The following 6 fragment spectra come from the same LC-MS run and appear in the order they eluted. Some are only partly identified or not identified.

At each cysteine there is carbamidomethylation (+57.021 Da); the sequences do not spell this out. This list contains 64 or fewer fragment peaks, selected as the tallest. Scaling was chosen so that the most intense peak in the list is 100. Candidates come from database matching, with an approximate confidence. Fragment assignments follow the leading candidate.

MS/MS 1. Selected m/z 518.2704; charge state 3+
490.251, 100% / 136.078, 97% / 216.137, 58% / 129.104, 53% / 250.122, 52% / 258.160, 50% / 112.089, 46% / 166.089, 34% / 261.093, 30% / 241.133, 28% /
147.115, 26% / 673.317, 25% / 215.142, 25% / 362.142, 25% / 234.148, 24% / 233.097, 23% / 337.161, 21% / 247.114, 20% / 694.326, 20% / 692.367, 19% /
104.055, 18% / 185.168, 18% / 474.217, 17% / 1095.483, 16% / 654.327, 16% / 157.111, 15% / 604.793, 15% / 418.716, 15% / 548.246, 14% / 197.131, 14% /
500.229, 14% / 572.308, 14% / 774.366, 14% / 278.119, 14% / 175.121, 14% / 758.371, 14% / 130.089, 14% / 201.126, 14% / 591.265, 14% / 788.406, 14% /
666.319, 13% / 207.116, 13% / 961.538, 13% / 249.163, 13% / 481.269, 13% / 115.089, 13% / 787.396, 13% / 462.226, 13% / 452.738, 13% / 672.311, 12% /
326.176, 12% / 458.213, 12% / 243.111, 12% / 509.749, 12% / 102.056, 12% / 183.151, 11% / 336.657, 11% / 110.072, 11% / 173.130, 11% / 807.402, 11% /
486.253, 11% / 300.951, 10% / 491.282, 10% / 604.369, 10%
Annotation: 147.12: y(1) +K; 234.15: y(2) +S; 491.28: y(4) +KE; 604.37: y(5) +I; 961.54: y(8) +N[Deamidated]EI; 481.27: y(8)++; 278.12: b(2) +NY; 591.27: b(5) +NQA; 129.10: y(1)-H2O; 130.09: y(1)-NH3; 216.14: y(2)-H2O; 572.31: y(10)-NH3++; 261.09: b(2)-NH3; 694.33: b(12)-H2O++; 250.12: a(2); 102.06: immonium E; 136.08: immonium Y
What it could be: {"NYNQAN[Deamidated]EIIKESK with an M+1 precursor": "moderate"}

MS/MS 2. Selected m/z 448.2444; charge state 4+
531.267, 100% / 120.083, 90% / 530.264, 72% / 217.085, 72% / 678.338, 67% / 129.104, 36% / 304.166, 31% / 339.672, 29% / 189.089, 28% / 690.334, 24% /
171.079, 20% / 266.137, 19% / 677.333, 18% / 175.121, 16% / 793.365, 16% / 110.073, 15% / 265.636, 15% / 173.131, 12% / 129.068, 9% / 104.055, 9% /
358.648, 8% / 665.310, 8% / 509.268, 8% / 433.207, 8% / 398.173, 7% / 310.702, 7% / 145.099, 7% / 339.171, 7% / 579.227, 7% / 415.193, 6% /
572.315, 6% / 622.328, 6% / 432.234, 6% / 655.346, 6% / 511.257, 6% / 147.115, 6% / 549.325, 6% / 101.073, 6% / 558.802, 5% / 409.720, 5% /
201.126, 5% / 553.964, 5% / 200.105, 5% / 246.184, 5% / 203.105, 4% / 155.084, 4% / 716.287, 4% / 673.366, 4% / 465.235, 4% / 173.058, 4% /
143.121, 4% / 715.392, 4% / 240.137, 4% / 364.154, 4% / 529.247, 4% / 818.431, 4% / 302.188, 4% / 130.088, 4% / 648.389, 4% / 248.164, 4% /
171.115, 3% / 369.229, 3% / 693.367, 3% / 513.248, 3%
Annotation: 175.12: y(1) +R; 690.33: y(6); 818.43: y(7) +K; 409.72: y(7)++; 509.27: y(9)++ +AQ; 558.80: y(10)++ +V; 572.32: b(6); 673.37: b(7) +T; 465.24: y(8)-NH3++; 655.35: b(7)-H2O; 101.07: immonium Q; 104.06: immonium M
What it could be: {"SGKLDATVAQKPTEMGR with an M+1 precursor": "high"}

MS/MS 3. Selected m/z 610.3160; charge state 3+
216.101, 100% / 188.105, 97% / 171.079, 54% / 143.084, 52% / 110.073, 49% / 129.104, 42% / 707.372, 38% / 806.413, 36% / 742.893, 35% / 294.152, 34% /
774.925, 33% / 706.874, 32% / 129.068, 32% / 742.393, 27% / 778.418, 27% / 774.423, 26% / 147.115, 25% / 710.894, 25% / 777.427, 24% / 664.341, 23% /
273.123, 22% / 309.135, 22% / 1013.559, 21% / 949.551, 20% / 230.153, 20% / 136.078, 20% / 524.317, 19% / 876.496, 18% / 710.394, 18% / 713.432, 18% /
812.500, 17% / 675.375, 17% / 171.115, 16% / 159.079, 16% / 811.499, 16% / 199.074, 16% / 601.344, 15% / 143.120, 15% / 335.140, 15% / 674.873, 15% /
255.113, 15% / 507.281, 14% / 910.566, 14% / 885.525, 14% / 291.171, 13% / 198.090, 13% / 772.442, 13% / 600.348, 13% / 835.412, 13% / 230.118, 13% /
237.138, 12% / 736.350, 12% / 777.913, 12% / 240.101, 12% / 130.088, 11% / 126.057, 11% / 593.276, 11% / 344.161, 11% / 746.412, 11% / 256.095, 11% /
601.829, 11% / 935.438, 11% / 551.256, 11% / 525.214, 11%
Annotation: 147.12: y(1) +K; 294.15: y(2) +M[Oxidation]; 551.26: y(4) +QE; 664.34: y(5) +L; 777.43: y(6) +I; 876.50: y(7) +V; 1013.56: y(8) +H; 507.28: y(8)++; 706.87: y(12)++; 742.39: y(13)++ +A; 777.91: y(14)++ +A; 216.10: b(2) +NT; 273.12: b(3) +G; 344.16: b(4) +A; 129.10: y(1)-H2O; 130.09: y(1)-NH3; 230.15: y(2)-CH4SO; 713.43: y(6)-CH4SO; 812.50: y(7)-CH4SO; 674.87: y(12)-CH4SO++; 710.39: y(13)-CH4SO++; 198.09: b(2)-H2O; 199.07: b(2)-NH3; 255.11: b(3)-H2O; 256.10: b(3)-NH3; 188.11: a(2); 129.07: internal GA; 143.08: internal AA; 159.08: internal TG; 230.12: internal TGA; 237.14: internal VH; 110.07: immonium H; 675.38: y(12)-CH4SO++ isotope; 707.37: y(12)++ isotope; 710.89: y(13)-CH4SO++ isotope; 742.89: y(13)++ isotope; 778.42: y(14)++ isotope
What it could be: {"NTGAAGENVHVILQEM[Oxidation]K with an M+2 precursor": "very high"}

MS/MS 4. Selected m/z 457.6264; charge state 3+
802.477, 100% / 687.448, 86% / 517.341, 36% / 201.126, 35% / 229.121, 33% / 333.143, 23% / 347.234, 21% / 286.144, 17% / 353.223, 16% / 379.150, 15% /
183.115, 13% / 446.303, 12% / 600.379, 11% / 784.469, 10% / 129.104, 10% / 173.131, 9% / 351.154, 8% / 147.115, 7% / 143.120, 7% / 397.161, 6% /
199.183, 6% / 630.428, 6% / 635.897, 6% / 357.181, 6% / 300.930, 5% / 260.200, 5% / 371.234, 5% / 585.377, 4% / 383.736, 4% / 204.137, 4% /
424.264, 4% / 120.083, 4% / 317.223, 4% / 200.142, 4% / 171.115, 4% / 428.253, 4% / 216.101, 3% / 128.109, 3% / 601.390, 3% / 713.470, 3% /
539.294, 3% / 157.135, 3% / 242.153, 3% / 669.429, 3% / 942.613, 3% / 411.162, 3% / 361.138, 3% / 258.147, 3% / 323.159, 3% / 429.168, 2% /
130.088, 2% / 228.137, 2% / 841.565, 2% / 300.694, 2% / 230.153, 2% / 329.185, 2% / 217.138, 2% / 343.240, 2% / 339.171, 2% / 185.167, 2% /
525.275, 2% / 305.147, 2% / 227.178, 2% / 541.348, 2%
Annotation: 147.12: y(1) +K; 204.14: y(2) +G; 317.22: y(3) +L; 600.38: y(6) +PSV; 300.69: y(6)++; 713.47: y(7) +L; 841.57: y(8) +K; 942.61: y(9) +T; 585.38: y(11)++ +NL; 635.90: y(12)++ +T; 201.13: b(2) +VT; 428.25: b(4) +NL; 129.10: y(1)-H2O; 130.09: y(1)-NH3; 183.12: b(2)-H2O; 173.13: a(2)
What it could be: {"VTNLTKLPSVLGK with an M+1 precursor": "low", "VTNITKLPSVLGK with an M+1 precursor": "low"}
These differ only by I and L, which have the same mass.

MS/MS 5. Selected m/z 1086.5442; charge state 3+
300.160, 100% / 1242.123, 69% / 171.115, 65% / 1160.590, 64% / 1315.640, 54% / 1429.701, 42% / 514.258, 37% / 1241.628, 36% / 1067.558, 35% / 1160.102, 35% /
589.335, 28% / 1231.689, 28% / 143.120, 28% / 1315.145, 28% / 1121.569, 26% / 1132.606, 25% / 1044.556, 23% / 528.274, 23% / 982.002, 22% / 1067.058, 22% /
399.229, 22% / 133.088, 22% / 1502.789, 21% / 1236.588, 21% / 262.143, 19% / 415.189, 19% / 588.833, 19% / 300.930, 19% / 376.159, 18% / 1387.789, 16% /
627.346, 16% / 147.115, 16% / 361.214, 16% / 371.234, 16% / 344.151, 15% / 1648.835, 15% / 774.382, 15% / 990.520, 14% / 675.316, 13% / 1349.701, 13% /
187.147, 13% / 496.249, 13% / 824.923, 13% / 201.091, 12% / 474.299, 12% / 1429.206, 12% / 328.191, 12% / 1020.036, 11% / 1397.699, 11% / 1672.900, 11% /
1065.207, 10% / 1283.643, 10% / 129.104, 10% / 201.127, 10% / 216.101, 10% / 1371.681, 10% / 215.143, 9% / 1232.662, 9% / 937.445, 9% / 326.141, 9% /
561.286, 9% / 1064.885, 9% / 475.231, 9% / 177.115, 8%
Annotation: 147.12: y(1) +K; 262.14: y(2) +D; 361.21: y(3) +V; 474.30: y(4) +I; 589.34: y(5) +D; 990.52: y(9); 1121.57: y(10) +M; 561.29: y(10)++; 1236.59: y(11) +D; 1648.84: y(15); 824.92: y(15)++; 982.00: y(18)++ +SQV; 1067.06: y(20)++ +GI; 1160.10: y(22)++ +GE; 1241.63: y(23)++ +Y; 1315.15: y(24)++ +M[Oxidation]; 1371.68: y(25)++ +I; 1429.21: y(26)++ +D; 171.12: b(2) +VA; 300.16: b(3) +E; 399.23: b(4) +V; 514.26: b(5) +D; 627.35: b(6) +I; 774.38: b(7) +M[Oxidation]; 937.45: b(8) +Y; 129.10: y(1)-H2O; 496.25: b(5)-H2O; 143.12: a(2); 371.23: a(4); 201.09: internal AE; 201.13: internal IS; 216.10: internal SQ; 326.14: internal EVD-H2O; 328.19: internal VDI; 344.15: internal EVD; 376.16: internal DIM[Oxidation]; 415.19: internal AEVD; 475.23: internal VDIM[Oxidation]; 1067.56: y(20)++ isotope; 1242.12: y(23)++ isotope; 1315.64: y(24)++ isotope; 1429.70: y(26)++ isotope
What it could be: {"VAEVDIM[Oxidation]YGEGISQVGELLDMGSEKDIVDK with an M+2 precursor": "very high"}
Taxon: Carnobacterium divergens

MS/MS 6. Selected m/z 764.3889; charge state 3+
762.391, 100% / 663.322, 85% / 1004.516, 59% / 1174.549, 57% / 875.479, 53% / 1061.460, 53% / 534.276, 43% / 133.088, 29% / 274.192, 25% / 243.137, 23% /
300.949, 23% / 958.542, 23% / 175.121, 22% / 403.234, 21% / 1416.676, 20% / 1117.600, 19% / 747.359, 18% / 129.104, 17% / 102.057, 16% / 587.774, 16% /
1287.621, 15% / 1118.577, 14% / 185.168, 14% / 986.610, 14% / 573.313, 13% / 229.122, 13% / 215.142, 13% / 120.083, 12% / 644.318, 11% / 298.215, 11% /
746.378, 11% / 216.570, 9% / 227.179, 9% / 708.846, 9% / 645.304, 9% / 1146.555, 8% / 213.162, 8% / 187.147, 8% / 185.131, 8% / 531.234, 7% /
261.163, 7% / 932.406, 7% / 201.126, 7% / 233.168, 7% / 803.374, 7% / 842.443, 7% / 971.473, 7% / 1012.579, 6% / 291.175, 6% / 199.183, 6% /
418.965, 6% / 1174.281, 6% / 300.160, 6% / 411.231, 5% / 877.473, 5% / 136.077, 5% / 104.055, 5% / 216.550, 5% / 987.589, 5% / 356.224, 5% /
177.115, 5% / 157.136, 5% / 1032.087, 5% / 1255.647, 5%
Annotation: 175.12: y(1) +R; 274.19: y(2) +V; 403.23: y(3) +E; 534.28: y(4) +M; 663.32: y(5) +E; 762.39: y(6) +V; 875.48: y(7) +L; 1004.52: y(8) +E; 1117.60: y(9) +L; 573.31: b(5); 803.37: b(7) +DD; 932.41: b(8) +E; 1061.46: b(9) +E; 531.23: b(9)++; 1174.55: b(10) +L; 587.77: b(10)++; 1287.62: b(11) +L; 644.32: b(11)++; 1416.68: b(12) +E; 708.85: b(12)++; 645.30: y(5)-H2O; 1146.56: a(10); 185.17: internal LV-CO; 199.18: internal LL-CO; 201.13: internal VE-CO; 213.16: internal LV; 215.14: internal EL-CO; 227.18: internal LL; 229.12: internal VE; 243.14: internal EL; 356.22: internal ELL; 102.06: immonium E; 104.06: immonium M
What it could be: {"KVDMVDDEELLELVEMEVR": "very high"}

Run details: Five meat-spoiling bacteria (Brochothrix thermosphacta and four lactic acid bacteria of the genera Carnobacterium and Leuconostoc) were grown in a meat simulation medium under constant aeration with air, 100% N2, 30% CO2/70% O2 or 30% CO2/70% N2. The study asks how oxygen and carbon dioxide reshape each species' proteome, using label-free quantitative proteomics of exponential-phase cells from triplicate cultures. Experimental condition: material: bacterial cells; medium: meat simulation medium; time: exponential growth phase. Digestion enzyme: trypsin. The spectra come from Q Exactive HF-X, and fragmentation was by HCD.